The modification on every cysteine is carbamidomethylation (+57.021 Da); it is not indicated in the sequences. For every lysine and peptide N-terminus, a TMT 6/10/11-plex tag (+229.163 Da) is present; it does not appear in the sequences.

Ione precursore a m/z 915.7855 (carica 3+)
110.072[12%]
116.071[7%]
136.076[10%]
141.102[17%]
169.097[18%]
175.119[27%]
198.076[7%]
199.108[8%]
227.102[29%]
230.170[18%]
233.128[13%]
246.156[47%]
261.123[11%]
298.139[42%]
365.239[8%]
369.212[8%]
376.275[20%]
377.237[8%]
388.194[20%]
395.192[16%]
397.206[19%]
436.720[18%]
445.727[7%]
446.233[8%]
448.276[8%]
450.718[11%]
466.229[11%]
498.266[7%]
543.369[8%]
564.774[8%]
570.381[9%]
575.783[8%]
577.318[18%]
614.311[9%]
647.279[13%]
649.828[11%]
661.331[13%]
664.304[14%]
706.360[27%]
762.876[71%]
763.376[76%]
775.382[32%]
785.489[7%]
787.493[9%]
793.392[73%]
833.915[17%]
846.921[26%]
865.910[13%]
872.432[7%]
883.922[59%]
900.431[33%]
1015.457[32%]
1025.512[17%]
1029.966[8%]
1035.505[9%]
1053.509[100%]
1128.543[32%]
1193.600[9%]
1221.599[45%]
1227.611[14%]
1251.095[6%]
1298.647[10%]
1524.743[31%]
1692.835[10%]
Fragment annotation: 175.12 y1, 246.16 y2, 446.23 y4, 664.30 y5, 763.38 y6, 900.43 y7, 450.72 y7²⁺, 1015.46 y8, 1128.54 y9, 564.77 y9²⁺, 1227.61 y10, 614.31 y10²⁺, 1298.65 y11, 649.83 y11²⁺, 1524.74 y13, 762.88 y13²⁺, 1692.84 y15, 846.92 y15²⁺, 377.24 b1, 448.28 b2, 577.32 b3, 706.36 b4, 793.39 b5, 1053.51 b7, 1221.60 b9, 647.28 y5-NH3, 775.38 b5-H2O, 872.43 b6-H2O, 1035.51 b7-H2O, 1025.51 a7, 1193.60 a9, 141.10 PA-CO internal, 169.10 PA internal, 199.11 PE-CO internal, 227.10 PE internal, 233.13 PY-CO internal, 261.12 PY internal, 298.14 APE internal, 395.19 PAPE internal, 397.21 PEAV internal, 466.23 PAPEA internal, 110.07 Imm-H, 136.08 Imm-Y, 230.17 tag ion
Likeliest peptide: FAEESPYPAPEAVLDHVW(+31.99)AEAR
Estimated probability: 0.90
Other candidates: -
Error: +2.2 ppm | Matched intensity: 80% | Bond coverage: 17 of 21 | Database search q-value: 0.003 | Precursor neutral mass: 2744.335 Da | Order not fixed by the main ion series: P6-Y7, P8-A9, P10-E11, A19-E20

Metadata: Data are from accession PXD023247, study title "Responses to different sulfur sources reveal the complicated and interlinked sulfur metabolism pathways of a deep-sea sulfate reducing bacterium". Sampled organism(s): Oceanidesulfovibrio marinus. Sample conditions: run type: fraction series; strain: CS1; material: cells. Protease for the digest: trypsin. Setup: Q Exactive Plus, HCD.